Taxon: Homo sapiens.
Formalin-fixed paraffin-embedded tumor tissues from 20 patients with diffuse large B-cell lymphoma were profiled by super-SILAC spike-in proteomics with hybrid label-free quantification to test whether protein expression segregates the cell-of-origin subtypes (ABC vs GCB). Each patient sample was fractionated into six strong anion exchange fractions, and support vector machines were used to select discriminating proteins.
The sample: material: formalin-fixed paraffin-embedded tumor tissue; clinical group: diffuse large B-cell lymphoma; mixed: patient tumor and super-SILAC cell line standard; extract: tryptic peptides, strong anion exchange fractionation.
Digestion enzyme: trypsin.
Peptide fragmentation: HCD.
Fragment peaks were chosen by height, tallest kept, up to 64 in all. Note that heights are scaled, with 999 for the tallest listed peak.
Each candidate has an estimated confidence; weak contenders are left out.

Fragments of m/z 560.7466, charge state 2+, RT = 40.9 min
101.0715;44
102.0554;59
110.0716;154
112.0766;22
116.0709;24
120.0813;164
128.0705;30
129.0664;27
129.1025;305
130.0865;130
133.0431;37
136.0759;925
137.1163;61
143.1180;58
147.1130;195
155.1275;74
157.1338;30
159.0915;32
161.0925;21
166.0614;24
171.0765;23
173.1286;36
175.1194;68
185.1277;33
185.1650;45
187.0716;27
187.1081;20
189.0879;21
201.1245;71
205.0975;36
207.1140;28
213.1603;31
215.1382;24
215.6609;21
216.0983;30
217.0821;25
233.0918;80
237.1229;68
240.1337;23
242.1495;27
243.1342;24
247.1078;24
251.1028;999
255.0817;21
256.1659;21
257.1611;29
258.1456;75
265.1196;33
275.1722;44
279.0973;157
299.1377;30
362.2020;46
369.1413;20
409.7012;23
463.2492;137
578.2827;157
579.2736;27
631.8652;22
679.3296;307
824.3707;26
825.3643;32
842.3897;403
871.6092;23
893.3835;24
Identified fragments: y1 = 147.1130, y2 = 275.1722, y3 = 362.2020, y4 = 463.2492, y5 = 578.2827, y6 = 679.3296, y7 = 842.3897, b2 = 279.0973, y1-18 = 129.1025, y1-17 = 130.0865, y2-18 = 257.1611, y2-17 = 258.1456, y7-18 = 824.3707, y7-17 = 825.3643, a2 = 251.1028, TS-28 internal = 161.0925, TS-18 internal = 171.0765, TS internal = 189.0879, SQ internal = 216.0983, TD internal = 217.0821, YT-28 internal = 237.1229, YT-18 internal = 247.1078, YT internal = 265.1196, imm(Q) = 101.0715, imm(Y) = 136.0759
Possible identities:
- N(+0.98)YYTDTSQK - 99%
Precursor mass error: +5.9 ppm; Share of listed intensity explained: 73%; Backbone bonds with an ion: 7 of 8; From protein: Complement receptor type 2 (CR2, P20023); Location: 1005-1013; Observed mass: 1119.479 Da; Order not fixed by the main ion series: N1-Y2